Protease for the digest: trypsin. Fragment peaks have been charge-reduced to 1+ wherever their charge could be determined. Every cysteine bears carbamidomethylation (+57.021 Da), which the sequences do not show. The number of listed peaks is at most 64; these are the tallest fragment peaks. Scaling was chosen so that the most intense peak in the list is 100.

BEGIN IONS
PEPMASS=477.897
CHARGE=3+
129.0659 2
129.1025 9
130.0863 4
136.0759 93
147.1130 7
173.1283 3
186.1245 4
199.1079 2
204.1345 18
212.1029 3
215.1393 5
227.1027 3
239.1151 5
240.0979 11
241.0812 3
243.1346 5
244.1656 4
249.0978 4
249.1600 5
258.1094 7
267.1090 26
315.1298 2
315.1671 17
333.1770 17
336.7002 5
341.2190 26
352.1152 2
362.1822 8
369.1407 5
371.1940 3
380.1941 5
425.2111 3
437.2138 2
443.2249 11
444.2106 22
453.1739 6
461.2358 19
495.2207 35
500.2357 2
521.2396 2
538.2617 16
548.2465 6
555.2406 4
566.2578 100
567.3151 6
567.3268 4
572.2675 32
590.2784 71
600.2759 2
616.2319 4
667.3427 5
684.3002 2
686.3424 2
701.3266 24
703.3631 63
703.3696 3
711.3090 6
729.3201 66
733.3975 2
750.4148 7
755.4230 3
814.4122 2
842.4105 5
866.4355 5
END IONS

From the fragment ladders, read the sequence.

With a charge of 3+, the precursor at m/z 477.897 amounts to 1430.669 Da as a neutral molecule.

The y series is read from the C-terminus and starts from water plus a proton (19.018):
y1 147.1130: +128.0952 = K
y2 204.1345: +57.0215 = G
y3 333.1770: +129.0425 = E
y4 461.2358: +128.0588 = Q
y5 590.2784: +129.0426 = E
y6 703.3631: +113.0847 = L/I
Whole peptide (MH+) minus the last y ion: 728.31 = an open gap

b ladder as read from the N-terminus, with a proton (1.007) as the base:
b2 267.1090: +266.1017 = possibly E + H
b3 380.1941: +113.0851 = L/I
b4 495.2207: +115.0266 = possibly D
b5 566.2578: +71.0371 = A
b6 729.3201: +163.0623 = Y
b7 842.4105: +113.0904 = L/I

Putting the steps together: <266.1017>L<115.0266>AYLEQEGK. This is not a full sequence. L is written for L/I.

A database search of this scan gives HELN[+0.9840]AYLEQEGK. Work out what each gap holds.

266.1017 Da is HE, whose residues add up to 266.102.
115.0266 Da is N[+0.9840], whose residues add up to 115.027.
The peptide's calculated mass is 1430.668 Da.

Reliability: 99%
Marked peaks: y1-H2O+ = 129.1025; y1-NH3+ = 130.0863; imm. Y = 136.0759; y1+ = 147.1130; y2-H2O+ = 186.1245; y2+ = 204.1345; EL-CO internal = 215.1393; a2+ = 239.1151; EQ-H2O internal = 240.0979; EL internal = 243.1346; b2-H2O+ = 249.0978; EQ internal = 258.1094; b2+ = 267.1090; QEG internal = 315.1298; y3-H2O+ = 315.1671; y3+ = 333.1770; b3-H2O+ = 362.1822; LEQ internal = 371.1940; b3+ = 380.1941; y4-H2O+ = 443.2249; y4-NH3+ = 444.2106; y4+ = 461.2358; b4+ = 495.2207; LEQE internal = 500.2357; a5+ = 538.2617; b5-H2O+ = 548.2465; b5+ = 566.2578; y5-H2O+ = 572.2675; y5+ = 590.2784; y6-NH3+ = 686.3424; a6+ = 701.3266; y6+ = 703.3631; b6-H2O+ = 711.3090; b6+ = 729.3201; a7+ = 814.4122; b7+ = 842.4105